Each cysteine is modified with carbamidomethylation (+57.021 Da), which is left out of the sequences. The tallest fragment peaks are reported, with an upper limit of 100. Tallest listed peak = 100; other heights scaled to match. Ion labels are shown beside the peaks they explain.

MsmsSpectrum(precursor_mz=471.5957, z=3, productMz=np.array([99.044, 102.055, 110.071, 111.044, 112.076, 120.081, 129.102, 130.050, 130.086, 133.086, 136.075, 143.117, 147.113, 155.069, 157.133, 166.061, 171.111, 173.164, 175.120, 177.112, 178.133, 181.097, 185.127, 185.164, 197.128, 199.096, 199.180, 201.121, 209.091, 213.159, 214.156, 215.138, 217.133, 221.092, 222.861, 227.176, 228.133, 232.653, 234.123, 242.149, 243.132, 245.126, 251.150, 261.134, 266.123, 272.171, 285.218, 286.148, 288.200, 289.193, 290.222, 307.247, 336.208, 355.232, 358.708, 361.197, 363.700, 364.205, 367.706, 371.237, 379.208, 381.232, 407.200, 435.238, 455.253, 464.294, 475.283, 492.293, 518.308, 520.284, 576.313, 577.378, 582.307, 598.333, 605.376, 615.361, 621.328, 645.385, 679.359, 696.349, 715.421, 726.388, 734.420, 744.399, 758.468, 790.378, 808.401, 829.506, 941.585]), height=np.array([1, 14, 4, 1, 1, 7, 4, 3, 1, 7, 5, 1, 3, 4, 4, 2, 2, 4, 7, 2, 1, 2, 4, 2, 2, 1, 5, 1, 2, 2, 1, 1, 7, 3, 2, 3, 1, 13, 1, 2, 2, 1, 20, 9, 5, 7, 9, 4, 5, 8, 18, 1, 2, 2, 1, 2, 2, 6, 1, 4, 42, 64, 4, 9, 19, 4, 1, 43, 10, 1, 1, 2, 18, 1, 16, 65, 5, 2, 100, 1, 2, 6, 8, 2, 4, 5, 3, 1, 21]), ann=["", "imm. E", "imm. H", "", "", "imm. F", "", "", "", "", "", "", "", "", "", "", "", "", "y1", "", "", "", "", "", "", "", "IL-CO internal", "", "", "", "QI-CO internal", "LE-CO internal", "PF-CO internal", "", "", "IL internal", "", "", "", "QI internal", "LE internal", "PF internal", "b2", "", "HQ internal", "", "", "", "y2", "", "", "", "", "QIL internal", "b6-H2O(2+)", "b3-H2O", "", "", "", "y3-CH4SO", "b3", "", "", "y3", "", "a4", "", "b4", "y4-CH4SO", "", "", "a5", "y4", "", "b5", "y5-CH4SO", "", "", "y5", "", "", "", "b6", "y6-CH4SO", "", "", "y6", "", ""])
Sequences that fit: {"LHQILEPFM[+15.9949]LR": "99%"}
Modifications: oxidation on M9
Elemental formula: C65H105N17O16S
Theoretical neutral mass: 1411.7646 Da
Error: +0.5 ppm
Share of listed intensity explained: 59%
Bonds covered: 9 of 10

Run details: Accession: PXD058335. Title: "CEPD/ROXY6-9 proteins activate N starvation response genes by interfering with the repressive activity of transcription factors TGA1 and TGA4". Sample source (organism): Arabidopsis thaliana. Sample details: strain: Col-0; material: root; treatment: biotin 150 µM, 1 h; extract: streptavidin pull-down of biotinylated proteins. Protein digestion was performed with trypsin. Spectra from Q Exactive HF. Note that fragments of known charge are reported as if singly charged.